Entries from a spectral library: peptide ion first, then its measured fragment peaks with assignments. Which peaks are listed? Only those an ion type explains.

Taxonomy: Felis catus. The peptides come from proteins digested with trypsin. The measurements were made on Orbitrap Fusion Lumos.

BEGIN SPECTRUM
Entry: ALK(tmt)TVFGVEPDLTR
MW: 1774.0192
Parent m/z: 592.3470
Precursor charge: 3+
|m/z|Height|annotation|
|:---|:---|:---|
|120.08|22|Imm-F|
|157.13|17|a2|
|158.09|4|y1-NH3|
|173.13|11|internal-TV-CO|
|175.12|12|y1|
|185.13|8|b2|
|201.12|5|internal-TV|
|205.10|5|internal-FG|
|230.17|37|cleaved tag|
|259.14|5|y2-NH3|
|313.22|14|b4-H2O^2|
|389.25|24|y3|
|542.39|25|b3|
|584.30|9|y5-NH3|
|601.33|52|y5|
|615.44|5|a4|
|625.42|17|b4-H2O|
|643.43|20|b4|
|714.50|5|a5|
|730.37|13|y6|
|742.50|13|b5|
|795.96|9|y12^2|
|829.44|6|y7|
|886.46|28|y8|
|1033.53|100|y9|
END SPECTRUM
Posterior probability: 99%

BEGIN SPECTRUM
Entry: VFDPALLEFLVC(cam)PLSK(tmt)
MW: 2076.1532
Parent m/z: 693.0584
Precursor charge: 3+
|m/z|Height|annotation|
|:---|:---|:---|
|120.08|26|Imm-F|
|133.04|11|Imm-C(cam)|
|169.10|10|internal-PA|
|219.15|9|a2|
|230.17|16|cleaved tag|
|261.16|8|internal-FL|
|282.18|23|internal-PAL|
|284.12|8|internal-DPA|
|337.23|11|y4^2|
|362.17|8|b3|
|376.28|36|y1|
|390.20|10|internal-LEF|
|408.24|12|y5-H2O^2|
|417.24|11|y5^2|
|463.31|49|y2|
|524.31|7|internal-PALLE|
|576.39|27|y3|
|643.34|9|b6|
|671.37|9|internal-PALLEF|
|673.44|100|y4|
|756.43|10|b7|
|833.47|34|y5|
|885.47|16|b8|
|932.54|6|y6|
|1032.54|11|b9|
|1045.62|7|y7|
|1145.62|8|b10|
END SPECTRUM
Posterior probability: 99%

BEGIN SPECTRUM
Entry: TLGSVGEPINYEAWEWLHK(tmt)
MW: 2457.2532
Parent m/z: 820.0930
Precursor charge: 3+
|m/z|Height|annotation|
|:---|:---|:---|
|110.07|13|Imm-H|
|136.08|7|Imm-Y|
|159.09|11|Imm-W|
|187.14|100|a2|
|215.14|40|b2|
|230.17|35|cleaved tag|
|272.16|18|b3|
|284.12|30|internal-GEP|
|325.19|32|internal-PIN|
|341.18|18|b4-H2O|
|359.19|11|b4|
|376.27|40|y1|
|478.19|8|internal-NYEA|
|513.33|88|y2|
|617.29|14|internal-PINYE|
|626.42|53|y3|
|664.35|10|y8^2|
|745.88|9|y9^2|
|802.91|12|y10^2|
|812.50|67|y4|
|907.97|37|y12^2|
|941.54|48|y5|
|1127.62|45|y6|
|1198.65|45|y7|
|1327.69|20|y8|
|1490.77|9|y9|
END SPECTRUM
Posterior probability: 99%

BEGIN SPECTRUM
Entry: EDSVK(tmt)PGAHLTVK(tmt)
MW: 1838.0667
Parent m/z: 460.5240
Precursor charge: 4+
|m/z|Height|annotation|
|:---|:---|:---|
|102.05|3|a1|
|110.07|21|Imm-H|
|155.08|5|internal-PG|
|181.11|3|internal-AH-CO|
|209.10|2|internal-AH|
|217.08|4|a2|
|223.15|7|internal-HL-CO|
|226.12|4|internal-PGA|
|227.07|10|b2-H2O|
|230.17|100|cleaved tag|
|245.08|5|b2|
|251.15|8|internal-HL|
|266.12|5|internal-GAH|
|314.10|7|b3-H2O|
|363.18|19|internal-PGAH|
|376.28|38|y1|
|404.77|4|y5-H2O^2|
|413.77|11|y5^2|
|457.33|4|y2-H2O|
|470.31|4|y9^3|
|475.34|29|y2|
|476.26|9|internal-PGAHL|
|477.80|4|y7^2|
|517.32|9|y8-H2O^2|
|526.33|36|y8^2|
|532.34|3|y11^3|
|544.37|10|internal-SVK(tmt)|
|576.39|65|y3|
|583.38|3|internal-K(tmt)PGA|
|671.46|5|y4-H2O|
|689.47|42|y4|
|826.53|3|y5|
END SPECTRUM
Posterior probability: 99%

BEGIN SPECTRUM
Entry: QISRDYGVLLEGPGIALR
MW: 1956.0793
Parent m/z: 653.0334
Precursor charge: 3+
|m/z|Height|annotation|
|:---|:---|:---|
|136.08|16|Imm-Y|
|175.12|24|y1|
|199.18|8|internal-LL-CO|
|212.10|8|internal-GPG|
|227.18|8|internal-LL|
|313.70|10|y6^2|
|359.24|11|y3|
|401.69|12|b7-H2O^2|
|451.23|13|b8-H2O^2|
|507.77|13|b9-H2O^2|
|529.34|20|y5|
|626.40|43|y6|
|683.42|100|y7|
|803.37|10|b7-NH3|
|812.46|84|y8|
|820.39|25|b7|
|849.47|10|y16-H2O^2|
|891.47|42|a8|
|901.46|10|b8-H2O|
|902.43|13|b8-NH3|
|919.46|59|b8|
|925.55|45|y9|
|1004.55|29|a9|
|1015.52|14|b9-NH3|
|1032.55|47|b9|
END SPECTRUM
Posterior probability: 99%